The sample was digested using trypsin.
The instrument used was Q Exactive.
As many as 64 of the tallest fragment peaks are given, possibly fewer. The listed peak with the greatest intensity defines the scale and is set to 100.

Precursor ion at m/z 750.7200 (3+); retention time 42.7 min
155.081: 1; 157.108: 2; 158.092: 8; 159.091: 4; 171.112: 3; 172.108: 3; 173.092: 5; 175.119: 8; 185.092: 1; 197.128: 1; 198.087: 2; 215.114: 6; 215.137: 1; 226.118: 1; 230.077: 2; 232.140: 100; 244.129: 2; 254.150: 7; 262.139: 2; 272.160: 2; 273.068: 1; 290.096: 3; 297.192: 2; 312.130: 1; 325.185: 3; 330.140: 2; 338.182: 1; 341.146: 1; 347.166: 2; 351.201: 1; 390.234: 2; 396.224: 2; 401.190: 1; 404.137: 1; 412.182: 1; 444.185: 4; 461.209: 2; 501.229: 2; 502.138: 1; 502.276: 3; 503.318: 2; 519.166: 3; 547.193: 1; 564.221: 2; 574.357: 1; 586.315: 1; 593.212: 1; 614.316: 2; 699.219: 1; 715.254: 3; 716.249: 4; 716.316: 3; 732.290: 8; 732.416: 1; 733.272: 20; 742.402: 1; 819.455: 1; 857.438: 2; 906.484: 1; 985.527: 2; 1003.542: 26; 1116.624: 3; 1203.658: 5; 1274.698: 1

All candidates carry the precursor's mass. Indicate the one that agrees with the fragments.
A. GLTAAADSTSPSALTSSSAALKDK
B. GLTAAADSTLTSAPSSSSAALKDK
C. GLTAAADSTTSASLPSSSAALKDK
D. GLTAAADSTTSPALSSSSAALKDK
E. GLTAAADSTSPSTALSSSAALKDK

C
For the b and y ions, the match counts are 9 for A, 9 for B, 14 for C, 10 for D and 9 for E.

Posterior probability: 0.99
Marked peaks: y2 +DK 262.139; y3 +K 390.234; y4 +L 503.318; y5 +A 574.357; y7 +SA 732.416; y8 +S 819.455; y9 +S 906.484; y10 +P 1003.542; y10++ 502.276; y11 +L 1116.624; y12 +S 1203.658; y13 +A 1274.698; b2 +GL 171.112; b3 +T 272.160; y2-H2O 244.129; y10-H2O 985.527; b3-H2O 254.150; b4-H2O 325.185; b5-H2O 396.224; int. PSSSAA 501.229